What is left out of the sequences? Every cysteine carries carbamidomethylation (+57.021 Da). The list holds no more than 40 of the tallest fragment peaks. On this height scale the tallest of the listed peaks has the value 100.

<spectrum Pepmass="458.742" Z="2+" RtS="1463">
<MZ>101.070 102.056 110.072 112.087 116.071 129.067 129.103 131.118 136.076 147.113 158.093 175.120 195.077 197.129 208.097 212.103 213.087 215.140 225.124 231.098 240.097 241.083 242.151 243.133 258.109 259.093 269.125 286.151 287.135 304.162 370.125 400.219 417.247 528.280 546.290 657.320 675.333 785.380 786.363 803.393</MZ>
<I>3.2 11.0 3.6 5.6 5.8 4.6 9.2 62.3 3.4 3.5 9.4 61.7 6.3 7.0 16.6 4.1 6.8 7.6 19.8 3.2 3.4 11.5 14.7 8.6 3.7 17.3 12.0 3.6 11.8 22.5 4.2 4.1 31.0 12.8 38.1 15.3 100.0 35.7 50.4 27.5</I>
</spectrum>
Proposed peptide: LQEEIER
P(correct): 0.95
Other candidates: n/a
Mods: none
Formula: C38H65N11O15
Explained intensity: 78%
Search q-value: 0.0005
Stretches of unproven order: none
Explained peaks: {"imm. Q": 101.070, "imm. E": 102.056, "imm. R-NH3": 112.087, "y1-NH3": 158.093, "y1": 175.120, "int. EI-CO": 215.140, "b2-NH3": 225.124, "int. EE-CO": 231.098, "int. QE-H2O": 240.097, "int. EE-H2O": 241.083, "b2": 242.151, "int. EI": 243.133, "int. QE": 258.109, "int. EE": 259.093, "y2-H2O": 286.151, "y2-NH3": 287.135, "y2": 304.162, "y3-NH3": 400.219, "y3": 417.247, "y4-H2O": 528.280, "y4": 546.290, "y5-H2O": 657.320, "y5": 675.333, "y6-H2O": 785.380, "y6-NH3": 786.363, "y6": 803.393}

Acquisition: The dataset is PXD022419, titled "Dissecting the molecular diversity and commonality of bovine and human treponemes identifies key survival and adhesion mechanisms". Sample details: material: cell pellet. Digestion: trypsin. The peptides were measured on Q Exactive.